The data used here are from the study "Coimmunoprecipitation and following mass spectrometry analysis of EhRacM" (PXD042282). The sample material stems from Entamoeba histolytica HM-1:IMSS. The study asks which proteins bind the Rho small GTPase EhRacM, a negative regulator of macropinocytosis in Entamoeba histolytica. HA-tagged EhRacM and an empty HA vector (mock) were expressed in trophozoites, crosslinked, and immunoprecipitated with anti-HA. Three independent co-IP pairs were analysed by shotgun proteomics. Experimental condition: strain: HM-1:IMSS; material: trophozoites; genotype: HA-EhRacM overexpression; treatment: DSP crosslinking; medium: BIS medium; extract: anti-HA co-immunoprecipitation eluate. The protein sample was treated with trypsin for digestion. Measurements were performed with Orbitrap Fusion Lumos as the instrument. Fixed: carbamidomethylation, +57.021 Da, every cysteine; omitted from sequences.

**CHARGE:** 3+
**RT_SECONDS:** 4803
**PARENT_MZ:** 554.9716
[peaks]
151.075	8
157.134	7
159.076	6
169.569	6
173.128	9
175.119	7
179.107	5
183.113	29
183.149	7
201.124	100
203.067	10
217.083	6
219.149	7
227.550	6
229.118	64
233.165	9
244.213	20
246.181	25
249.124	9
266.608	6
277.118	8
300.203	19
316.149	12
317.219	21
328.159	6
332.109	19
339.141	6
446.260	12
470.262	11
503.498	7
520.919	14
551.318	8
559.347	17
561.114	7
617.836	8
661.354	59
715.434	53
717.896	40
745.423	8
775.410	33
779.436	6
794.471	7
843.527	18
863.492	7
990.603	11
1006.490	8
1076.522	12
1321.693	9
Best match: LDISDEFKGVIEAVK
P(correct): 99%
Modifications: none | Theoretical neutral mass: 1661.8876 Da | Mass error: +3.2 ppm | Bonds covered: 11 of 14 | Neutral mass: 1661.893 Da | Stretches of unproven order: D5-E6, G9-V10, V14-K15
Explained peaks:
246.18 → y2+
317.22 → y3+
446.26 → y4+
559.35 → y5+
715.43 → y7+
843.53 → y8+
990.60 → y9+
617.84 → y11++
1321.69 → y12+
661.35 → y12++
717.90 → y13++
775.41 → y14++
229.12 → b2+
551.32 → y10-H2O++
201.12 → a2+
203.07 → int. SD
249.12 → int. EF-CO
277.12 → int. EF
316.15 → int. DIS
332.11 → int. SDE